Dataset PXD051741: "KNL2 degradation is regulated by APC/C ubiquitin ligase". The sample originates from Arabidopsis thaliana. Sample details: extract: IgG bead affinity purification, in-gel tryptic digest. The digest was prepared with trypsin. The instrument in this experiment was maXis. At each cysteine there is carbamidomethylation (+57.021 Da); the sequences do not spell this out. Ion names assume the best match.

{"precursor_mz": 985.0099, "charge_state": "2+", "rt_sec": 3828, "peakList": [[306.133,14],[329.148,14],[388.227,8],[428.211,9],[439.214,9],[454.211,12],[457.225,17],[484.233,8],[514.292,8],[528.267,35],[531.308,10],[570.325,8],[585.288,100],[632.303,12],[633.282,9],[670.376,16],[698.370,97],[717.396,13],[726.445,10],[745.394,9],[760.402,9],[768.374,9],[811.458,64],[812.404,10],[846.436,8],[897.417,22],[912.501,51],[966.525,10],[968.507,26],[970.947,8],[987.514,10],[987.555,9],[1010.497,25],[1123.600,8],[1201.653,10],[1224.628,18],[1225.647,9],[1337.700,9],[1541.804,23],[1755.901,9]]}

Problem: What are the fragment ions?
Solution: y3 (454.211), y6 (768.374), y7 (897.417), y8 (1010.497), y9 (1123.600), y10 (1224.628), y11 (1337.700), y13 (1541.804), y15 (1755.901), b3 (329.148), b4 (428.211), b6 (632.303), b7 (745.394), b8 (846.436), b11 (1201.653), a7 (717.396)

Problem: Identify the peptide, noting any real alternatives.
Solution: NVDVGFLTLLESLNFCK
Conf.: very strong, 99%